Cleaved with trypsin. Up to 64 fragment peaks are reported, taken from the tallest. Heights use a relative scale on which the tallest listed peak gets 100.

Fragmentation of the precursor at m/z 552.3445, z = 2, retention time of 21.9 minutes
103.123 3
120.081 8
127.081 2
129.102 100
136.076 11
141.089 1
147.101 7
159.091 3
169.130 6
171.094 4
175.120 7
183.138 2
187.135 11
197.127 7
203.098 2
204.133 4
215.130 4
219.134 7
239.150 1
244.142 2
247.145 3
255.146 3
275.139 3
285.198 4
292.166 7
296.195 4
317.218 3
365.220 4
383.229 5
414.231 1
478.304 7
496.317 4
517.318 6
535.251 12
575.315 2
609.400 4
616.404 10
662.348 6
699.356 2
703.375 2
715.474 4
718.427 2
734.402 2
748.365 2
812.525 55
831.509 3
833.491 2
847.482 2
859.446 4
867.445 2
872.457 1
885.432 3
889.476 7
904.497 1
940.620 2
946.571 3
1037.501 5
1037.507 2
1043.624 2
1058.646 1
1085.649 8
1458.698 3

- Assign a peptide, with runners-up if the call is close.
  YKPVVSILGK
Posterior probability: 99%

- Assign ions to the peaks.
  y2 204.133; y3 317.218; y6 616.404; y7 715.474; y8 812.525; y9 940.620; b2 292.166; y1-H2O 129.102; b2-NH3 275.139; internal PVV 296.195; internal PVVS 383.229; internal PVVSI 496.317; internal PVVSIL 609.400; imm Y 136.076

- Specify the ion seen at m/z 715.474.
  m/z: 715.474 | Ion: y7 | Description: the last 7 residues (VVSILGK), charge 1+